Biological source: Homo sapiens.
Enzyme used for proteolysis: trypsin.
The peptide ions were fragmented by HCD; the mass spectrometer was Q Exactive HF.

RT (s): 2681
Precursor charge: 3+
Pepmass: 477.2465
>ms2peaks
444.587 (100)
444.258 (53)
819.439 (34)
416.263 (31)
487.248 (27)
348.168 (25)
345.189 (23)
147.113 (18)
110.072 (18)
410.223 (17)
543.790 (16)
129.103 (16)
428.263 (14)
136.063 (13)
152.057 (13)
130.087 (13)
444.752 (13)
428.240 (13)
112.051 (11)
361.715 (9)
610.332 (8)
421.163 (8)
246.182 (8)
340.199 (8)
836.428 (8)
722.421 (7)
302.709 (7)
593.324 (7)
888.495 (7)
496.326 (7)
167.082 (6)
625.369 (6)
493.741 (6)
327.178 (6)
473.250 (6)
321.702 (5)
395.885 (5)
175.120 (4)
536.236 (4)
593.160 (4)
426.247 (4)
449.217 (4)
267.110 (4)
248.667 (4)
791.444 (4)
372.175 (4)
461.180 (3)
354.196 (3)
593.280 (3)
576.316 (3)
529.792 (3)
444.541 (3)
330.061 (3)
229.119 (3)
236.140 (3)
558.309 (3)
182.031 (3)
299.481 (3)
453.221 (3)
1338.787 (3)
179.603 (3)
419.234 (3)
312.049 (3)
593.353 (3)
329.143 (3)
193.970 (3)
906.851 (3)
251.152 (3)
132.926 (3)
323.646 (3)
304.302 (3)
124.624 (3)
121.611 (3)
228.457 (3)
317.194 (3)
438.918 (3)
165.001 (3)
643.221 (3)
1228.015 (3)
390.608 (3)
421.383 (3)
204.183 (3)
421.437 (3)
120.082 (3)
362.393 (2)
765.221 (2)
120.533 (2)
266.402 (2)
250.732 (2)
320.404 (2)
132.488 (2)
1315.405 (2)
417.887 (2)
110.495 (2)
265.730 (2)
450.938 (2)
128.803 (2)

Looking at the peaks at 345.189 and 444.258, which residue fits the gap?
A gap of 99.069 fits valine (V), residue mass 99.068.

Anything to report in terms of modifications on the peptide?
Yes, the peptide is modified: phosphorylation on S6.

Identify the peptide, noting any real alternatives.
RTSVPS(+79.97)PEHLVK
Conf.: almost certain, 99%

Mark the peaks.
mz,ion
110.072,imm H
129.103,y1-H2O
130.087,y1-NH3
147.113,y1
246.182,y2
248.667,y4^2
251.152,int HL
267.110,int EH
317.194,a3
327.178,b3-H2O
345.189,b3
354.196,b7-H3PO4^2
361.715,y6^2
416.263,a4
426.247,b4-H2O
444.258,b4
444.587,p-H3PO4^3
444.752,y8-H3PO4^2
461.180,int VPS(+79.97)P
487.248,b9-H3PO4^2
493.741,y8^2
496.326,y4
536.236,b9^2
543.790,b10-H3PO4^2
576.316,int PEHLV
593.324,b11-H3PO4^2
610.332,b6-H3PO4
625.369,y5
722.421,y6
791.444,y7-H3PO4
836.428,b8-H3PO4
888.495,y8-H3PO4

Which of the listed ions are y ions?
y1, y2, y4, y5, y6 and y8.

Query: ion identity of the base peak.
That peak, m/z 444.587, is p-H3PO4^3: the whole peptide after loss of phosphoric acid.

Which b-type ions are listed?
b3, b4 and b9.